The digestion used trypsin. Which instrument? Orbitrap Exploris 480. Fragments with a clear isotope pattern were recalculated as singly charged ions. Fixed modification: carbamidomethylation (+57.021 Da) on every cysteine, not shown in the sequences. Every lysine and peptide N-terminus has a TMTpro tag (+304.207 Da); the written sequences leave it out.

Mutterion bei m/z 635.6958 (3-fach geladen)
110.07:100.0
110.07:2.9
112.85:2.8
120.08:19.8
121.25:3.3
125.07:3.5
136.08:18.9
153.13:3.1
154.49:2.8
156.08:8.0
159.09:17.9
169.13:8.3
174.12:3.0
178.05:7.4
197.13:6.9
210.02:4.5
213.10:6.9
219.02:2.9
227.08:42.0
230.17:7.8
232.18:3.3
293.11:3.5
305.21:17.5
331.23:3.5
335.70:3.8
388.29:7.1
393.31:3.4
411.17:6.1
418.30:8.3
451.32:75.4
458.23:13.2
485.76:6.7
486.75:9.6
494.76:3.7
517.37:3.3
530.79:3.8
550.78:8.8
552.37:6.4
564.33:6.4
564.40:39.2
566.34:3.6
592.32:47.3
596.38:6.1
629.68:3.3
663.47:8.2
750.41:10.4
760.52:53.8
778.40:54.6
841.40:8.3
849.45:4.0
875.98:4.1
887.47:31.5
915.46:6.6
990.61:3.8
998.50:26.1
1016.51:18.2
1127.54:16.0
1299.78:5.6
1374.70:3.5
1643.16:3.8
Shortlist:
  ASEWHTEPVIK: 99%
Mods: only the fixed ones
Theoretical neutral mass: 1904.0653 Da
Precursor error: +0.1 ppm
Bonds covered: 8 of 10
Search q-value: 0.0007
Residues whose order the peaks leave open: A1-E3
Matched peaks: 110.07: imm. H, 159.09: imm. W, 169.13: int. PV-CO, 197.13: int. PV, 305.21: intact tag, 451.32: y1, 458.23: b5(2+), 564.40: y2, 592.32: b3, 663.47: y3, 750.41: a4, 760.52: y4, 778.40: b4, 887.47: a5, 915.46: b5, 990.61: y6, 998.50: b6-H2O, 1016.51: b6, 1127.54: b7-H2O